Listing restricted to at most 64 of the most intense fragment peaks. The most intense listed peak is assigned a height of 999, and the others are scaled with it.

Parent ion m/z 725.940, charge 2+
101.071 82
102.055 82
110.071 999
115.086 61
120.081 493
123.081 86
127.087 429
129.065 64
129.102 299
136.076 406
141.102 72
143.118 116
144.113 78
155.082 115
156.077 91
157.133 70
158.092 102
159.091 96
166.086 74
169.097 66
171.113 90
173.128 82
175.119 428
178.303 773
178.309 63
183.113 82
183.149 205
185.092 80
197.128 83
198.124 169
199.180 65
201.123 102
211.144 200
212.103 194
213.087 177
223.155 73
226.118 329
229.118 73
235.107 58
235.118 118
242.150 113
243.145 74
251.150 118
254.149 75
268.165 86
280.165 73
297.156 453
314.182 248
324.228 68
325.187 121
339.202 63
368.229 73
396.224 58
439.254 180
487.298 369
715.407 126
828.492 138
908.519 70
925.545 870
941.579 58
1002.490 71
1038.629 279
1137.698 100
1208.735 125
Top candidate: K[+43.0058]AAVIPLLDLAQR (prob. 0.75); alternatively [+43.0058]-KAAVIPLLDLAQR (prob. 0.10)
Positional isomers that this scan does not fully resolve.
Source protein: Uncharacterized protein (O3P69_019454, A0AAW0SVY5)
Residues: 70-82
Precursor neutral mass: 1449.865 Da
Ions assigned, taking the likeliest candidate: imm. Q at 101.071 | a1 at 144.113 | y1-NH3 at 158.092 | y1 at 175.119 | b2-NH3 at 226.118 | internal-AAV at 242.150 | b2 at 243.145 | b3-NH3 at 297.156 | b3 at 314.182 | internal-IPL at 324.228 | b4-NH3 at 396.224 | internal-PLLD at 439.254 | y4 at 487.298 | y6 at 715.407 | y7 at 828.492 | y8-NH3 at 908.519 | y8 at 925.545 | y9 at 1038.629 | y10 at 1137.698 | y11 at 1208.735

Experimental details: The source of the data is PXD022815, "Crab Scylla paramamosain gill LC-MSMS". Material from Scylla paramamosain was analysed. The peptides come from proteins digested with trypsin. Data were collected with HCD fragmentation on Orbitrap Fusion Lumos.